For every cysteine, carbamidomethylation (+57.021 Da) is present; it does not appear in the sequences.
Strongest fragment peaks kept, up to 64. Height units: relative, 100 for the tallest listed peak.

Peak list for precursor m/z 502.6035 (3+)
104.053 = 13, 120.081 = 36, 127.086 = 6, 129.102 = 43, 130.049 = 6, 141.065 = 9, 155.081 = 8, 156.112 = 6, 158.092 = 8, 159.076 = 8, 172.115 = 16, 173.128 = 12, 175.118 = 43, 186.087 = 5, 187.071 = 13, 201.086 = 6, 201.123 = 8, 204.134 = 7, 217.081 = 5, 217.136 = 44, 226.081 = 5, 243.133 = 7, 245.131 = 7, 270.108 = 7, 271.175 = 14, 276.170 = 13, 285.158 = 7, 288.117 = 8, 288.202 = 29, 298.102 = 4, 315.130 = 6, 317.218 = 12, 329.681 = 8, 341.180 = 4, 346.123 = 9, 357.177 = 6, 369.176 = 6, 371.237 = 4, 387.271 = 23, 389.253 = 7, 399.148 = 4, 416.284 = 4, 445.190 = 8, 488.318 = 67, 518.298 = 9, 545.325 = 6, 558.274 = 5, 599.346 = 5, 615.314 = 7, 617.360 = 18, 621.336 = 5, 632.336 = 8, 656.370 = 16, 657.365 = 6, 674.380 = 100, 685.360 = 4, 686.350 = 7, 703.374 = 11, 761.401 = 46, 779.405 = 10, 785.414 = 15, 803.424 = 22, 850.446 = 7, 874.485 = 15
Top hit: FKIENAEGETVLR
Conf.: very high
Modified residues: none
Formula: C66H108N18O22
Precursor mass error: +0.1 ppm
Matched intensity: 61%
Bonds covered: 11 of 12
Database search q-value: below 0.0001
Organism: Mytilus edulis
Ions assigned: {"y6": 674.380, "y4": 488.318, "y1": 175.118, "imm. F": 120.081, "y2": 288.202, "y3": 387.271, "y7": 803.424, "y5": 617.360, "y6-H2O": 656.370, "y7-H2O": 785.414, "y2-NH3": 271.175, "b2": 276.170, "int EG": 187.071, "int TV-CO": 173.128, "b6": 703.374, "b4": 518.298, "y1-NH3": 158.092, "b5": 632.336, "int GET": 288.117, "int TV": 201.123, "int EG-CO": 159.076, "b5-NH3": 615.314, "int GET-H2O": 270.108, "int IE": 243.133, "b3": 389.253, "b6-NH3": 686.350, "int IEN": 357.177, "int AE": 201.086, "int ENA": 315.130, "int NA": 186.087, "y5-H2O": 599.346, "b6-H2O": 685.360}

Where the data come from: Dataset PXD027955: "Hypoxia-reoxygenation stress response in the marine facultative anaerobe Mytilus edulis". Material from Mytilus edulis was analysed. Conditions of this sample: material: digestive gland mitochondria; extract: phosphoprotein enrichment; treatment: hypoxia-reoxygenation (10 min anoxia, 15 min reoxygenation). Peptides were generated by digestion with trypsin. The mass spectrometer was Q Exactive.